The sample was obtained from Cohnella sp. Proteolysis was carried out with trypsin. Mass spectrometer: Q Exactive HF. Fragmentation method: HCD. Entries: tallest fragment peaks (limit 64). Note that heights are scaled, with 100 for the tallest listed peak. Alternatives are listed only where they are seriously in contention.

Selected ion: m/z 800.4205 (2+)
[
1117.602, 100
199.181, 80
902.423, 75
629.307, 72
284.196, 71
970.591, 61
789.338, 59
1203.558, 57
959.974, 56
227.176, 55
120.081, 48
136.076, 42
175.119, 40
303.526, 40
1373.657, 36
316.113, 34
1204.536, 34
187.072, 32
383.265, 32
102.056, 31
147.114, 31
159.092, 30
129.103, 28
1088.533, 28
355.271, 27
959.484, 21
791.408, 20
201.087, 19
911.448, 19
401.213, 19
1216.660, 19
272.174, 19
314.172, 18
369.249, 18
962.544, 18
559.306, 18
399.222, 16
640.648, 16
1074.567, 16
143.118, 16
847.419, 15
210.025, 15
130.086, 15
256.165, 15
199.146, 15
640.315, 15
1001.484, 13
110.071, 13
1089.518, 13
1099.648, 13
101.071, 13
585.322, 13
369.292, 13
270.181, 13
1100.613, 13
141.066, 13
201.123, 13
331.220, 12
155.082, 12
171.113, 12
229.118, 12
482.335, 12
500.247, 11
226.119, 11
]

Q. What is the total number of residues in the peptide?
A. A total of 14 residues.

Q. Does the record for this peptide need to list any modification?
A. Yes, modified as follows: carbamidomethylation on C9.

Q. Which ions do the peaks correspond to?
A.
| m/z | ion |
|---|---|
| 102.056 | immonium E |
| 175.119 | y1 |
| 199.181 | a2 |
| 227.176 | b2 |
| 284.196 | b3 |
| 399.222 | internal-LGID |
| 401.213 | y3 |
| 629.307 | y5 |
| 789.338 | y6 |
| 791.408 | precursor-H2O 2+ |
| 902.423 | y7 |
| 1001.484 | y8 |
| 1088.533 | y9 |
| 1203.558 | y10 |
| 1373.657 | y12 |

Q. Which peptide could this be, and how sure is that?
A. LLGIDSVLC[Carbamidomethyl]PMPER
Reliability: secure

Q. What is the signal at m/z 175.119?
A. Ion y1 is the peak at m/z 175.119: the last residue (R), charge 1+.

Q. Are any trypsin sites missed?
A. Zero.

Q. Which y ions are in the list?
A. y1, y3, y5, y6, y7, y8, y9, y10 and y12.